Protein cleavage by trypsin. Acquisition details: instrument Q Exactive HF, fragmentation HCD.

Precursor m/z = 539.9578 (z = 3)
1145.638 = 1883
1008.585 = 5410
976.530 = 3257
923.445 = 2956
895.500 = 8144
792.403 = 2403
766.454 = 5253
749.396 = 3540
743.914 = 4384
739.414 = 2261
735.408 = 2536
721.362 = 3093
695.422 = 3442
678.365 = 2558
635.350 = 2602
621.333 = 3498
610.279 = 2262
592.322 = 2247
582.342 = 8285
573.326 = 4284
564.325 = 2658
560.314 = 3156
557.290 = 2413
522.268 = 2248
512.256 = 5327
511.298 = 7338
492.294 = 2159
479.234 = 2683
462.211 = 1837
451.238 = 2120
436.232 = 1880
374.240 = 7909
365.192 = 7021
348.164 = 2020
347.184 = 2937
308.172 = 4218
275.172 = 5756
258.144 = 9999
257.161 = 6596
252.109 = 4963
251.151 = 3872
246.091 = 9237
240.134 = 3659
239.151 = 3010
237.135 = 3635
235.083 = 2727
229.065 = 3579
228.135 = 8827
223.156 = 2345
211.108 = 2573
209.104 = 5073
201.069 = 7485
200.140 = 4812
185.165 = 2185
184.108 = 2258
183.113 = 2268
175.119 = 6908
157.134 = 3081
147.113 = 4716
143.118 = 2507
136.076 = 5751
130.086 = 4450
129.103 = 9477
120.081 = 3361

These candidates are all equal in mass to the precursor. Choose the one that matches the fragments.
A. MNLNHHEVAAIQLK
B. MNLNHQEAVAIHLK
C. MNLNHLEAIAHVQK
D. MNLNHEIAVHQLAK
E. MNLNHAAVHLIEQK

Answer: C
The matched b and y ions number 7 for A, 7 for B, 15 for C, 10 for D and 8 for E.

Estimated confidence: 99%
Labelled peaks: 129.103 = y(1)-H2O | 130.086 = y(1)-NH3 | 147.113 = y(1) | 200.140 = int NL-CO | 209.104 = int AH | 223.156 = int HL-CO | 228.135 = int NL | 229.065 = b(2)-NH3 | 237.135 = int HV | 246.091 = b(2) | 251.151 = int HL | 252.109 = int NH | 257.161 = y(2)-H2O | 258.144 = y(2)-NH3 | 275.172 = y(2) | 308.172 = int AHV | 365.192 = int LNH | 374.240 = y(3) | 436.232 = int AHVQ | 479.234 = int NLNH | 511.298 = y(4) | 564.325 = y(10)-H2O(2+) | 573.326 = y(10)(2+) | 582.342 = y(5) | 610.279 = b(5) | 621.333 = y(11)-H2O(2+) | 695.422 = y(6) | 735.408 = y(13)-NH3(2+) | 743.914 = y(13)(2+) | 766.454 = y(7) | 895.500 = y(8) | 923.445 = b(8) | 1008.585 = y(9) | 1145.638 = y(10)